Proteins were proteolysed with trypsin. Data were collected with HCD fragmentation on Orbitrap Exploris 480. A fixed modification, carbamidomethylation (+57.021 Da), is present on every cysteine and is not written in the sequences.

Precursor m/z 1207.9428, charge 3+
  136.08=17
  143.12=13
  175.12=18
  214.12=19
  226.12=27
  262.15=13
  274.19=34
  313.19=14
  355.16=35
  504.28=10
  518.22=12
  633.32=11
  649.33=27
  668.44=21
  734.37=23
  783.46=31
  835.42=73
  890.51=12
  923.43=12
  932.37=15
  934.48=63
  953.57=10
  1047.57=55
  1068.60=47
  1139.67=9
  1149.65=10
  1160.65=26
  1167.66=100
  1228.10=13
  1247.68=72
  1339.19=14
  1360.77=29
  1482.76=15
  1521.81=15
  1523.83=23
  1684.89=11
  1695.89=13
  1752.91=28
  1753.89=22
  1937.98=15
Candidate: GGVVMDVTSVEQAGIAEEAGAVSVM(ox)VLDKLPYDVR as its M+1 isotope
Confidence: 0.35
Competing matches: GGVVMDVTSVEQ(deam)AGIAEEAGAVSVM(ox)VLDKLPYDVR (0.15); something unlisted (0.50)
Measured neutral mass: 3620.807 Da (M+1 peak)
Peak annotations (top candidate): 274.19 y2; 649.33 y5; 1753.89 y33 2+; 214.12 b3; 175.12 y1; 136.08 immonium Y; 313.19 b4; 890.51 y7